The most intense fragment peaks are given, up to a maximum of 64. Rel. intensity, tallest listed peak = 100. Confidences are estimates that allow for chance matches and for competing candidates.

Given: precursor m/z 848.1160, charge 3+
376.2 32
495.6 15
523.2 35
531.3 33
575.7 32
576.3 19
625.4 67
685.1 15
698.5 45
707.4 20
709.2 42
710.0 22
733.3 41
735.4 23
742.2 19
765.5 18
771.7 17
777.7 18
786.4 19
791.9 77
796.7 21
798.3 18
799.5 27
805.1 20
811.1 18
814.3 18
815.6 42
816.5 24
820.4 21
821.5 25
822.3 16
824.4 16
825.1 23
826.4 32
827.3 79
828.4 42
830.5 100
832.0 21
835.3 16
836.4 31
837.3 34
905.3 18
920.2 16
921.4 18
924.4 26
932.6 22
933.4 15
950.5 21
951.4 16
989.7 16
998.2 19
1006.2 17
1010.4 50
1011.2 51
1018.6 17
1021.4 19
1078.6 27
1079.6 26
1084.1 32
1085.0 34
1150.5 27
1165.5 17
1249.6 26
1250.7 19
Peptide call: [TMT6plex]-QTVEAYSAAVQSQLQWM[Oxidation]K[TMT6plex]
Estimated probability: 99%
Mods: a TMT 6/10/11-plex tag on the N-terminus, oxidation on M17 and a TMT 6/10/11-plex tag on K18; Theoretical neutral mass: 2541.3303 Da; Share of listed intensity explained: 31%; Bonds covered: 10 of 17; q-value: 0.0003; Measured neutral mass: 2541.326 Da; Order taken from the database: Q1-Y6, S7-A9
Peak annotations:
mz,ion
376.2,y1
523.2,y2
575.7,b9 2+
625.4,b10 2+
709.2,y3
733.3,b12 2+
820.4,y4-NH3
837.3,y4
921.4,b6
950.5,y5
951.4,y5 iso1
1010.4,b16 2+
1078.6,y6
1084.1,b17 2+
1150.5,b9
1165.5,y7
1249.6,b10
1250.7,b10 iso1

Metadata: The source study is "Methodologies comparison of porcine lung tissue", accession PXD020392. The sample was sourced from Sus scrofa domesticus. Sample details: material: lung tissue; tmt mix: control and hydrogen sulfide inhalation lung samples; fraction: fraction 4. Digest: trypsin. The peptide ions were fragmented by CID; the mass spectrometer was Orbitrap Fusion Lumos. Fragment tolerance: 0.5 m/z.